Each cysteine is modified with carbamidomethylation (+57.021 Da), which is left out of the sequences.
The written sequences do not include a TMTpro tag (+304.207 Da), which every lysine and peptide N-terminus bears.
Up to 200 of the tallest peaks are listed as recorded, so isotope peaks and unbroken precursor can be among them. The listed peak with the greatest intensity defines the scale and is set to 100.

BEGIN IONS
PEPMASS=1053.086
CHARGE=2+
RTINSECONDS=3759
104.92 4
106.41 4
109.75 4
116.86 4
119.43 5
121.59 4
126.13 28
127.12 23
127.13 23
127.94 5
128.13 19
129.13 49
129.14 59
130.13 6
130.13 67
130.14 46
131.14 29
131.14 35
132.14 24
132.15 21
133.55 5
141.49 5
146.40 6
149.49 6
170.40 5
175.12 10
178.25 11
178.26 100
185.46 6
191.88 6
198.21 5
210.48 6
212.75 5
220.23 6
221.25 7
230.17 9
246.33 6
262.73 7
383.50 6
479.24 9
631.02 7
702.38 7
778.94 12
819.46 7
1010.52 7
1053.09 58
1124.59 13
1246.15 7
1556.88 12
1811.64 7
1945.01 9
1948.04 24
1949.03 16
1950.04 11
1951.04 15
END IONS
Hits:
1. EDKNNLFSVQFR, 90%
PTMs: only the fixed ones
Calculated mass: 2104.1562 Da
Matched intensity: 61%
Cleavages seen: 4 of 11
Taxon: Mus musculus
Explained peaks:
mz,ion
175.12,y1
1010.52,y8
1124.59,y9
1556.88,b8
778.94,b8(2+)
819.46,b9-H2O(2+)
1053.09,prec(2+)
126.13,tag reporter
127.12,tag reporter
127.13,tag reporter
128.13,tag reporter
129.13,tag reporter
129.14,tag reporter
130.13,tag reporter
130.13,tag reporter
130.14,tag reporter
131.14,tag reporter
131.14,tag reporter
132.14,tag reporter
132.15,tag reporter

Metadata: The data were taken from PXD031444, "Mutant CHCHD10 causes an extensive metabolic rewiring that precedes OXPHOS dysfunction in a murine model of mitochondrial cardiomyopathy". organism=Mus musculus. Conditions of this sample: material: heart. Proteins were digested with trypsin. Instrument: Orbitrap Fusion Lumos, HCD.